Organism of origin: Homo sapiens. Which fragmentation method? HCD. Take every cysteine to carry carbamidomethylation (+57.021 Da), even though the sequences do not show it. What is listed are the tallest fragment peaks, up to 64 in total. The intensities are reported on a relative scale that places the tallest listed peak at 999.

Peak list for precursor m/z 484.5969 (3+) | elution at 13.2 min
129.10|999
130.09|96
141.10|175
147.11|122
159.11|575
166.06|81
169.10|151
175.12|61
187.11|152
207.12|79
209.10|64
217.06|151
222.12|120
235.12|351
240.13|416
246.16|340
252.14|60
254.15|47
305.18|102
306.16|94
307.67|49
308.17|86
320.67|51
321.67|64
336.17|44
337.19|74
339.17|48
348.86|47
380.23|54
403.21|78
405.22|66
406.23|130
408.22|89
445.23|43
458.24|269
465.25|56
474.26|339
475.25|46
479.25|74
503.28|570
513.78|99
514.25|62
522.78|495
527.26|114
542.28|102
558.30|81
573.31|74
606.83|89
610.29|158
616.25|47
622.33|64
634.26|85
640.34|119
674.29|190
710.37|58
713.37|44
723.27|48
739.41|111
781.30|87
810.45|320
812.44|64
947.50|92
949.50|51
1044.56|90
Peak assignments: y1 at 147.11; y3 at 305.18; y4 at 406.23; y5 at 503.28; y5^2 at 252.14; y6 at 640.34; y6^2 at 320.67; y7 at 739.41; y8 at 810.45; y9 at 947.50; y9^2 at 474.26; y10 at 1044.56; y10^2 at 522.78; y11^2 at 558.30; y12^2 at 606.83; b2 at 240.13; b3 at 337.19; b3^2 at 169.10; b4 at 408.22; b6^2 at 321.67; b7 at 713.37; b8 at 812.44; b9 at 949.50; b9^2 at 475.25; y1-18 at 129.10; y1-17 at 130.09; y6-18 at 622.33; y9-18^2 at 465.25; y10-18^2 at 513.78; b2-18 at 222.12; a4 at 380.23; internal PH-28 at 207.12; internal HA at 209.10; internal PH at 235.12; internal APH at 306.16; internal HAV at 308.17; internal HPT at 336.17; internal PAPH at 403.21; internal PHAV at 405.22; internal HAVH at 445.23; internal PHAVH at 542.28; internal PAPHAV at 573.31
Candidates:
1. [Gln->pyro-Glu]-QKPAPHAVHPTGTK, probability 99%
Elemental formula: C65H102N20O18
Backbone bonds with an ion: 11 of 13
Protein's organism: Homo sapiens
Neutral mass: 1450.769 Da